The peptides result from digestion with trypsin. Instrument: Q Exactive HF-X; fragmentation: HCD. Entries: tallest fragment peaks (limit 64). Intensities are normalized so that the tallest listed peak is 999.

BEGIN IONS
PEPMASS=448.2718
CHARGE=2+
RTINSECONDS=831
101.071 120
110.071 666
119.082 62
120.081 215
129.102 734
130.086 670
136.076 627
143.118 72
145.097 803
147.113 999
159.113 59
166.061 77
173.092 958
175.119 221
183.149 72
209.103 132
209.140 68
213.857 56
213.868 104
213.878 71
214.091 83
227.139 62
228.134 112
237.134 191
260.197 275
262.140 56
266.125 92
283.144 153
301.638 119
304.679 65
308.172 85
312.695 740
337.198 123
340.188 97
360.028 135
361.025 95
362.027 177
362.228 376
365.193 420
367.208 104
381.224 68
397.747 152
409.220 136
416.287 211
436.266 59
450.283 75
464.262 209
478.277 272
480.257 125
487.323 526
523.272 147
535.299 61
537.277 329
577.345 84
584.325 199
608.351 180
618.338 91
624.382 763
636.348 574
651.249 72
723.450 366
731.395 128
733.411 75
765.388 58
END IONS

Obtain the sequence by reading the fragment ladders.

Precursor m/z 448.2718, charge 2+, neutral mass 894.529 Da.

y-ion series, C-terminus onward, starting at 19.018 (water plus a proton):
y1 147.113: +128.095 = K
y2 260.197: +113.084 = L/I
y 416.287: +156.090 = a gap that may be R, or G + V (this step gives no order)
y 487.323: +71.036 = A
y 624.382: +137.059 = H
y 723.450: +99.068 = V
End of the y ladder to MH+: 172.09 = a gap that may be A + T (this step gives no order)

In the b series, reading runs from the N-terminus and begins at a proton (1.007):
b2 173.092: +172.085 = a gap that may be A + T (this step gives no order)
b4 409.220: +236.128 = a gap that may be H + V (this step gives no order)
b5 480.257: +71.037 = A
b6 537.277: +57.020 = G
b7 636.348: +99.071 = V
Difference between MH+ less water and the last b ion: 241.18 = a gap that may be K + L/I (this step gives no order)

What the steps support is [172.085 Da]VHAGVLK; they leave the rest open. Each L may be isoleucine.

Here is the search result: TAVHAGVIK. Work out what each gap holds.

- TA: calculated 172.085, observed 172.085
Total: 894.529 Da calculated, 894.529 Da from the precursor.

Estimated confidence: confident
Fragment ions: y1 = 147.113 | y2 = 260.197 | y4 = 416.287 | y5 = 487.323 | y6 = 624.382 | y6 2+ = 312.695 | y7 = 723.450 | y7 2+ = 362.228 | y8 2+ = 397.747 | b2 = 173.092 | b4 = 409.220 | b5 = 480.257 | b6 = 537.277 | b7 = 636.348 | y1-H2O = 129.102 | y1-NH3 = 130.086 | b7-H2O = 618.338 | a2 = 145.097 | a4 = 381.224 | a7 = 608.351 | internal HA = 209.103 | internal VH-CO = 209.140 | internal AGV = 228.134 | internal VH = 237.134 | internal HAG = 266.125 | internal AVH = 308.172 | internal VHAG = 365.193 | immonium H = 110.071